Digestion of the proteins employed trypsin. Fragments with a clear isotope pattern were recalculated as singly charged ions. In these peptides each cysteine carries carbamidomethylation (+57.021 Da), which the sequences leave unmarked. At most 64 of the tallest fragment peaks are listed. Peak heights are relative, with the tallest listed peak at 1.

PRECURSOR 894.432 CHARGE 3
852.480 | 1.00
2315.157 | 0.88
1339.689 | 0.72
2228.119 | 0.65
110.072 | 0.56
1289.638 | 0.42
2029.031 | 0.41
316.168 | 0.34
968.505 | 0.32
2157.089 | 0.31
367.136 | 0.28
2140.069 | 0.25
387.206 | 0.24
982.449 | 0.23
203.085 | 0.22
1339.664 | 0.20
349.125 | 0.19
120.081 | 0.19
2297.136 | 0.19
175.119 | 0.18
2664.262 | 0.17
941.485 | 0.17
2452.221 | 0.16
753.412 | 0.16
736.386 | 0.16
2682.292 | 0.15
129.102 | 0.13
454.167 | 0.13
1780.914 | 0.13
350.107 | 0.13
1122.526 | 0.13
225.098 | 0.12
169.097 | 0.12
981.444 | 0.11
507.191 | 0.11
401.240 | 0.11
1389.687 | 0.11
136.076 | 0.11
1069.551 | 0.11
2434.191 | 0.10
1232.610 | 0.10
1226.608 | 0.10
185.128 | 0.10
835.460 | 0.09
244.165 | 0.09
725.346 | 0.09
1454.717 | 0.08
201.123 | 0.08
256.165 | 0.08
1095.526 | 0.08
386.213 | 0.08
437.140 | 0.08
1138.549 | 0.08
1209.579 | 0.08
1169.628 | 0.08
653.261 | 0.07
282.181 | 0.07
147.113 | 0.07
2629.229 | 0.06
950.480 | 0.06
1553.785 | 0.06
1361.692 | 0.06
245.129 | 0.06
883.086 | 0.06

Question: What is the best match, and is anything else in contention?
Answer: DNHSAQFTNLVDIAGMDVPNRPNR (99%)

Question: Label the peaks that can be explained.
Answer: 175.119: y1; 386.213: y3; 753.412: y6; 852.480: y7; 1226.608: y11; 1339.689: y12; 1454.717: y13; 1553.785: y14; 1780.914: y16; 941.485: y17++; 2029.031: y18; 2157.089: y19; 2228.119: y20; 2315.157: y21; 2452.221: y22; 367.136: b3; 454.167: b4; 653.261: b6; 736.386: y6-NH3; 835.460: y7-NH3; 950.480: y8-NH3; 1138.549: y10-NH3; 2140.069: y19-NH3; 2297.136: y21-H2O; 2434.191: y22-H2O; 349.125: b3-H2O; 350.107: b3-NH3; 437.140: b4-NH3; 507.191: b5-H2O; 185.128: internal IA; 225.098: internal HS; 110.072: imm. H; 120.081: imm. F

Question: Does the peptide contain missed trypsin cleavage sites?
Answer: No site was missed.

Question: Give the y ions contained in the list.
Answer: y1, y3, y6, y7, y11, y12, y13, y14, y16, y17, y18, y19, y20, y21 and y22.

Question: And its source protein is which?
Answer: NADH dehydrogenase [ubiquinone] iron-sulfur protein 3, mitochondrial (LOC126910849, A0A2H1WEN3, Spodoptera frugiperda), residues 103 to 126.

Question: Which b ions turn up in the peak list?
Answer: b3, b4 and b6.